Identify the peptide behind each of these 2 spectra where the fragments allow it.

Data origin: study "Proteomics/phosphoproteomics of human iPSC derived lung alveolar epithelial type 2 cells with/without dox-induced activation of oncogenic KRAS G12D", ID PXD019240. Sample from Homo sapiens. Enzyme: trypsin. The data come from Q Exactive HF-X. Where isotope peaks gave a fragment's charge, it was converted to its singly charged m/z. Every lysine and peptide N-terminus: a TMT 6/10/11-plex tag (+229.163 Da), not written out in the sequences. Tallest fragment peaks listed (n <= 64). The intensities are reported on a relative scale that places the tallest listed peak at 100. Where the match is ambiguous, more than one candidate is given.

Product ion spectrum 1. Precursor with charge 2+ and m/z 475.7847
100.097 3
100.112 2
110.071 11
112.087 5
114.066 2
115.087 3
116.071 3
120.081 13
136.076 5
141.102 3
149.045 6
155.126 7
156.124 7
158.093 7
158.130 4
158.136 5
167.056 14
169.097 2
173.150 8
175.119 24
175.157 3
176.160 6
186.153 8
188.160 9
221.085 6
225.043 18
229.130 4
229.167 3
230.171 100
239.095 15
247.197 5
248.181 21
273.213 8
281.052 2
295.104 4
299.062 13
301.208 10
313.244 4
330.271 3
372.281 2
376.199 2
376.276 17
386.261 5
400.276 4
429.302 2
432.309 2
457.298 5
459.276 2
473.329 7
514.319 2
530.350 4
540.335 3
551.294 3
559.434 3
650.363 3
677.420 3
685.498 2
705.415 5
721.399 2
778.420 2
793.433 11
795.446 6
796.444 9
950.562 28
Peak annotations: 230.171 is whole tag, 950.562 is p+, 175.119 is y1+, 120.081 is immonium F, 301.208 is b1+, 273.213 is a1+, 158.093 is y1-NH3+, 457.298 is b3+, 705.415 is b5+, 112.087 is immonium R-NH3, 229.130 is y2-NH3+, 400.276 is b2+, 677.420 is a5+, 650.363 is y6+, 551.294 is y5+, 540.335 is b4-H2O+, 372.281 is a2+, 376.199 is y3-NH3+, 429.302 is a3+
Peptide call: AVGTFAR (probable)

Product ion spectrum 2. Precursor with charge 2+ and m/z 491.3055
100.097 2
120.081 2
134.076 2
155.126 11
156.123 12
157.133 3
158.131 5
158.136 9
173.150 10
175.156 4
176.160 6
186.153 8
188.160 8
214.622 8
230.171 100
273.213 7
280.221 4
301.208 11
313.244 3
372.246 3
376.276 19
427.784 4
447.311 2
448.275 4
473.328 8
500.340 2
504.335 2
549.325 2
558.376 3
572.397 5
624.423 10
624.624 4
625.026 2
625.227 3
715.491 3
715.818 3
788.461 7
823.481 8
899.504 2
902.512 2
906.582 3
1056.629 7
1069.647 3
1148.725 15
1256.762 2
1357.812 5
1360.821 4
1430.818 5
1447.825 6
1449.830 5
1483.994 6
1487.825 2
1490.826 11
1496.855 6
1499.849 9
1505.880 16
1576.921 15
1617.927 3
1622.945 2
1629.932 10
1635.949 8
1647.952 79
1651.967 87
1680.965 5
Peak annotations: none
Peptide call: none found